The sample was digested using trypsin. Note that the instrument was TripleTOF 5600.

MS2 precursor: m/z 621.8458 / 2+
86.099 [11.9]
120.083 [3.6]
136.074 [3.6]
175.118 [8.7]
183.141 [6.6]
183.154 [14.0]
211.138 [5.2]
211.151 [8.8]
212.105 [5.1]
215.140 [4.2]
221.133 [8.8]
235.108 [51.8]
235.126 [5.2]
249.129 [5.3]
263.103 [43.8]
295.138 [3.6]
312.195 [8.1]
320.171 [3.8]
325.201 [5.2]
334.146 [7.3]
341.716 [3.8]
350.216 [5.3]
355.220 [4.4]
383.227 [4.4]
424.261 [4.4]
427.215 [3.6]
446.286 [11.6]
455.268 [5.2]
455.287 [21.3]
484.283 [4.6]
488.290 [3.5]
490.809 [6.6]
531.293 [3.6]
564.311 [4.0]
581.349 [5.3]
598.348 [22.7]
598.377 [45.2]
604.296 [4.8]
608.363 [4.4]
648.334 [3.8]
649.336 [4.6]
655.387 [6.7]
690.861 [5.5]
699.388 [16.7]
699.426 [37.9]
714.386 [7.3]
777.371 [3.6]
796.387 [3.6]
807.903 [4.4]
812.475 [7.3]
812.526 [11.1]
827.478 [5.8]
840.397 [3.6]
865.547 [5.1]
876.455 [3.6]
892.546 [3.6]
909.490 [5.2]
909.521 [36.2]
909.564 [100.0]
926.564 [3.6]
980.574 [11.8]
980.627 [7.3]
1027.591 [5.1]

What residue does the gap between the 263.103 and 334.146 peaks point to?
Here the gap is 71.043, a match for alanine (A) with its residue mass of 71.037.

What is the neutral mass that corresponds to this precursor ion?
1241.677 Da, calculated as (m/z − 1.00728) × 2.

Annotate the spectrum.
909.564 → y8
235.108 → a2
598.377 → y5
263.103 → b2
699.426 → y6
455.287 → y8^2+
86.099 → L/I immonium
446.286 → y8-H2O^2+
812.526 → y7
175.118 → y1
312.195 → int. PLT
334.146 → b3
490.809 → y9^2+
350.216 → y6^2+
581.349 → y5-NH3
212.105 → int. PN
424.261 → int. PNIV
215.140 → int. LT
120.083 → F immonium
892.546 → y8-NH3

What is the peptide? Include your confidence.
DFAPLTPNIVR (prob. 0.99)

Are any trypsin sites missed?
No missed sites.

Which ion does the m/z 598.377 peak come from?
m/z 598.377 is due to y5, that is, the last 5 residues (PNIVR), charge 1+.